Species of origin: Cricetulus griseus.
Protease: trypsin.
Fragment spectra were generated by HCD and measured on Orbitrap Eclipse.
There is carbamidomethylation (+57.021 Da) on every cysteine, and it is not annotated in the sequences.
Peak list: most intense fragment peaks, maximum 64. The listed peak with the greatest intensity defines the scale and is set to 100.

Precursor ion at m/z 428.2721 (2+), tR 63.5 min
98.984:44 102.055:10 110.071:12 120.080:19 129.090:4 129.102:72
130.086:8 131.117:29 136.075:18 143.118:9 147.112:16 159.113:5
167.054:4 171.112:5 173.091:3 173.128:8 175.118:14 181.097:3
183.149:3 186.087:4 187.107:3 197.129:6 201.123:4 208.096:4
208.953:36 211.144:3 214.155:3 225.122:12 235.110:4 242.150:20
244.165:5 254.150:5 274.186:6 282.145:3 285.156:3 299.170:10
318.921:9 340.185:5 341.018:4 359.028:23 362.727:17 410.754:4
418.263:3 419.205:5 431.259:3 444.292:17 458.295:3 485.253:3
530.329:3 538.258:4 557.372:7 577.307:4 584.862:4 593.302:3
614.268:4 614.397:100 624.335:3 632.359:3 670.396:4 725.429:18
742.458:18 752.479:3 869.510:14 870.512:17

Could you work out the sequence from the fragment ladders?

The precursor appears at m/z 428.2721 with charge 2+; its neutral mass is 854.530 Da.

The y ladder begins at 19.018 (water plus a proton) and is read from the C-terminus:
y1 175.118: +156.100 = R
y2 274.186: +99.068 = V
y4 444.292: +170.106 = a gap that may be A + V, or G + L/I (this step gives no order)
y5 557.372: +113.080 = L/I
y6 614.397: +57.025 = G
y7 742.458: +128.061 = Q
Remainder from the last y ion to MH+: 113.08 = L/I

Stepping through the b ions from the N-terminus, beginning from a proton (1.007):
b2 242.150: +241.143 = a gap that may be L/I + Q (this step gives no order)
b3 299.170: +57.020 = G

The steps fix LQGL[170.106]VR, where a mass stands for residues that they leave open. Each L may be isoleucine.

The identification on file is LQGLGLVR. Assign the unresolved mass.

170.106 Da is GL, whose residues add up to 170.106.
Total: 854.534 Da calculated, 854.530 Da from the precursor.

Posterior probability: 99%
Peak annotations:
- 175.118: y1
- 214.155: a2
- 225.122: b2-NH3
- 242.150: b2
- 274.186: y2
- 282.145: b3-NH3
- 299.170: b3
- 444.292: y4
- 557.372: y5
- 614.397: y6
- 725.429: y7-NH3
- 742.458: y7